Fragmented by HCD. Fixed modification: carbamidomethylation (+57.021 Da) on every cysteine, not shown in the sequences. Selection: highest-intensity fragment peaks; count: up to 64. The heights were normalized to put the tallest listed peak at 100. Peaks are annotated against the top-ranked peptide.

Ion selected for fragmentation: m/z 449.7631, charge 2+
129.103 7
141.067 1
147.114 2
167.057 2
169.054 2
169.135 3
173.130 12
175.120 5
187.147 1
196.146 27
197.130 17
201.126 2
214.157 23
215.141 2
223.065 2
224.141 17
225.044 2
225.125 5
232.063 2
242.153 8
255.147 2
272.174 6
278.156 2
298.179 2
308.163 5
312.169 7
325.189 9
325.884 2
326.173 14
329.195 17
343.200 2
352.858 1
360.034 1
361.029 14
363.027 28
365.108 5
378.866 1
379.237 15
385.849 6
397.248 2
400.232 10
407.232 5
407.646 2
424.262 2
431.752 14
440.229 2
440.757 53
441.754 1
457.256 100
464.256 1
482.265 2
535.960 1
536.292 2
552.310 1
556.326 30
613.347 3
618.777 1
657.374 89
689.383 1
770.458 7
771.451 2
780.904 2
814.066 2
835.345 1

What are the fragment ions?
175.12 is y1 +R, 272.17 is y2 +P, 329.20 is y3 +G, 400.23 is y4 +A, 457.26 is y5 +G, 556.33 is y6 +V, 657.37 is y7 +T, 770.46 is y8 +L, 242.15 is b2 +QL, 343.20 is b3 +T, 255.15 is y2-NH3, 312.17 is y3-NH3, 440.23 is y5-NH3, 224.14 is b2-H2O, 225.13 is b2-NH3, 325.19 is b3-H2O, 326.17 is b3-NH3, 424.26 is b4-H2O, 482.27 is b5-NH3, 214.16 is a2, 440.76 is p-H2O++, 173.13 is int. TV-CO, 187.15 is int. LT-CO, 197.13 is int. LT-H2O, 201.13 is int. TV, 215.14 is int. LT

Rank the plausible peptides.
{"QLTVGAGPR": 0.99}

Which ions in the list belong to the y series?
y1, y2, y3, y4, y5, y6, y7 and y8.